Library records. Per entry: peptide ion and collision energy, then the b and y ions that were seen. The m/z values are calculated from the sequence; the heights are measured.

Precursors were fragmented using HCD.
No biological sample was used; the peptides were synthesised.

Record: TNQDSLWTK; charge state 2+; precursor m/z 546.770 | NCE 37
{147.11, 51} y(1)+
{216.10, 49} b(2)+
{248.16, 100} y(2)+
{344.16, 4} b(3)+
{434.24, 82} y(3)+
{547.32, 25} y(4)+
{634.36, 46} y(5)+
{749.38, 44} y(6)+
{877.44, 26} y(7)+
{991.48, 4} y(8)+

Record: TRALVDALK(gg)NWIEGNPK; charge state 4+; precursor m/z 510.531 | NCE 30
{147.11, 7} y(1)+
{244.17, 48} y(2)+
{258.16, 5} b(2)+
{328.69, 3} b(6)++
{329.19, 11} b(3)+
{358.21, 4} y(3)+
{364.21, 2} b(7)++
{415.23, 20} y(4)+
{442.28, 62} b(4)+
{541.35, 19} b(5)+
{541.82, 3} b(9)++
{544.27, 100} y(5)+
{598.84, 4} b(10)++
{600.31, 11} y(9)++
{656.37, 42} b(6)+
{656.85, 8} y(10)++
{657.36, 45} y(6)+
{691.88, 7} b(11)++
{692.37, 6} y(11)++
{727.41, 25} b(7)+
{840.49, 23} b(8)+
{843.44, 10} y(7)+
{957.48, 15} y(8)+

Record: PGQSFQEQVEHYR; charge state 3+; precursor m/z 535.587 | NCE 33
{155.08, 33} b(2)+
{175.12, 38} y(1)+
{238.12, 14} y(3)++
{283.14, 50} b(3)+
{302.65, 7} y(4)++
{338.18, 39} y(2)+
{370.17, 28} b(4)+
{416.21, 4} y(6)++
{475.24, 69} y(3)+
{480.73, 7} y(7)++
{517.24, 24} b(5)+
{544.76, 12} y(8)++
{604.28, 100} y(4)+
{618.29, 16} y(9)++
{645.30, 22} b(6)+
{661.81, 35} y(10)++
{703.35, 68} y(5)+
{725.84, 6} y(11)++
{754.35, 34} y(12)++
{774.34, 13} b(7)+
{831.41, 39} y(6)+
{902.40, 8} b(8)+
{960.45, 38} y(7)+
{1001.47, 2} b(9)+
{1088.51, 15} y(8)+
{1130.51, 2} b(10)+
{1235.58, 5} y(9)+
{1322.61, 7} y(10)+

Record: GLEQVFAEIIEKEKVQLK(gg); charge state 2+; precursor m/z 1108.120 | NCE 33
{171.11, 25} b(2)+
{261.16, 77} y(1)+
{300.16, 39} b(3)+
{374.24, 100} y(2)+
{428.21, 54} b(4)+
{502.30, 33} y(3)+
{527.28, 53} b(5)+
{601.37, 23} y(4)+
{674.35, 15} b(6)+
{729.46, 42} y(5)+
{745.39, 25} b(7)+
{844.98, 21} y(13)++
{858.50, 27} y(6)+
{874.43, 35} b(8)+
{986.60, 38} y(7)+
{1023.07, 13} y(16)++
{1100.60, 13} b(10)+
{1115.64, 49} y(8)+
{1228.73, 72} y(9)+
{1341.81, 39} y(10)+
{1470.85, 44} y(11)+
{1486.78, 18} b(13)+
{1541.89, 43} y(12)+
{1614.87, 16} b(14)+
{1688.96, 50} y(13)+
{1788.03, 15} y(14)+

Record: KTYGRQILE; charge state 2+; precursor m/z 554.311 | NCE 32
{148.06, 9} y(1)+
{230.15, 6} b(2)+
{261.14, 7} y(2)+
{367.70, 5} b(6)++
{424.24, 17} b(7)++
{480.78, 10} b(8)++
{715.41, 22} y(6)+
{847.48, 14} b(7)+
{878.47, 81} y(7)+
{960.56, 4} b(8)+
{979.52, 100} y(8)+

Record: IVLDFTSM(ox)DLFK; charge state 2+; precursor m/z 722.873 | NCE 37
{147.11, 11} y(1)+
{213.16, 100} b(2)+
{294.18, 26} y(2)+
{407.27, 25} y(3)+
{441.27, 5} b(4)+
{522.29, 21} y(4)+
{669.33, 7} y(5)+
{756.36, 22} y(6)+
{857.41, 29} y(7)+
{1004.48, 19} y(8)+
{1119.50, 16} y(9)+
{1232.59, 13} y(10)+

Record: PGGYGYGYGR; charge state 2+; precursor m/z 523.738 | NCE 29
{155.08, 19} b(2)+
{175.12, 5} y(1)+
{212.10, 20} b(3)+
{232.14, 3} y(2)+
{375.17, 7} b(4)+
{395.20, 3} y(3)+
{432.19, 4} b(5)+
{452.23, 21} y(4)+
{595.25, 3} b(6)+
{615.29, 13} y(5)+
{672.31, 53} y(6)+
{835.37, 14} y(7)+
{892.39, 40} y(8)+
{949.42, 100} y(9)+

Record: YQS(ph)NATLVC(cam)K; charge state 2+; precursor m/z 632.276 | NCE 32
{147.11, 28} y(1)+
{292.13, 24} b(2)+
{307.14, 100} y(2)+
{406.21, 41} y(3)+
{519.30, 27} y(4)+
{620.34, 32} y(5)+
{691.38, 15} y(6)+
{805.42, 11} y(7)+
{972.42, 23} y(8)+

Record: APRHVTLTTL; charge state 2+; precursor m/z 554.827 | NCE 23
{132.10, 43} y(1)+
{233.15, 65} y(2)+
{331.69, 6} b(6)++
{334.20, 32} y(3)+
{388.23, 26} b(7)++
{438.76, 92} b(8)++
{447.28, 8} y(4)+
{462.26, 6} b(4)+
{489.28, 100} b(9)++
{519.31, 6} y(9)++
{548.33, 10} y(5)+
{561.33, 30} b(5)+
{647.40, 3} y(6)+
{662.37, 26} b(6)+
{775.46, 68} b(7)+
{784.46, 4} y(7)+
{876.51, 65} b(8)+

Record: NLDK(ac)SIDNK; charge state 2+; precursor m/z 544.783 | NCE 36
{147.11, 24} y(1)+
{228.13, 41} b(2)+
{261.16, 100} y(2)+
{343.16, 13} b(3)+
{373.71, 6} y(6)++
{376.18, 65} y(3)+
{487.76, 2} y(8)++
{489.27, 33} y(4)+
{513.27, 5} b(4)+
{576.30, 71} y(5)+
{600.30, 5} b(5)+
{746.40, 45} y(6)+
{861.43, 95} y(7)+
{974.52, 6} y(8)+

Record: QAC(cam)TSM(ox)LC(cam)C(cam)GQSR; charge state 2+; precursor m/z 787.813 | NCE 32
{175.12, 11} y(1)+
{200.10, 20} b(2)+
{262.15, 20} y(2)+
{360.13, 20} b(3)+
{390.21, 6} y(3)+
{447.23, 34} y(4)+
{557.73, 3} y(9)++
{607.26, 52} y(5)+
{608.25, 11} y(10)++
{767.29, 100} y(6)+
{880.38, 77} y(7)+
{1027.41, 22} y(8)+
{1114.44, 44} y(9)+
{1215.49, 22} y(10)+
{1375.52, 24} y(11)+

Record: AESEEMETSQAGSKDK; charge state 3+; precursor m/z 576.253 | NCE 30
{147.11, 6} y(1)+
{201.09, 46} b(2)+
{288.12, 5} b(3)+
{303.17, 2} y(6)++
{390.23, 2} y(3)+
{410.71, 2} y(8)++
{417.16, 1} b(4)+
{461.24, 4} y(9)++
{477.27, 3} y(4)+
{525.76, 5} y(10)++
{534.29, 16} y(5)+
{546.20, 2} b(5)+
{591.28, 16} y(11)++
{605.33, 18} y(6)+
{655.80, 24} y(12)++
{677.24, 2} b(6)+
{720.32, 14} y(13)++
{733.38, 6} y(7)+
{763.84, 100} y(14)++
{820.42, 14} y(8)+
{828.36, 9} y(15)++
{907.33, 2} b(8)+
{921.46, 18} y(9)+
{1050.51, 13} y(10)+
{1181.55, 7} y(11)+
{1310.59, 3} y(12)+